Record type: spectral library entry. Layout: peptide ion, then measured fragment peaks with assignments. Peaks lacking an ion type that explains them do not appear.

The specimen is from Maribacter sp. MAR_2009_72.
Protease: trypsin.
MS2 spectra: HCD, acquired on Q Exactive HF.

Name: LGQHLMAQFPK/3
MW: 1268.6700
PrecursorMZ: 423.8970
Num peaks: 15
101.071 14 immonium Q
110.071 34 immonium H
120.081 36 immonium F
129.102 100 y1-H2O+
130.086 45 y1-NH3+
147.113 83 y1+
244.165 49 y2+
323.145 18 int(GQH)
391.236 16 y3+
436.229 12 b4+
486.258 29 y8++
519.293 30 y4+
578.799 17 y10++
721.373 22 y6+
834.452 15 y7+
P(correct): 0.99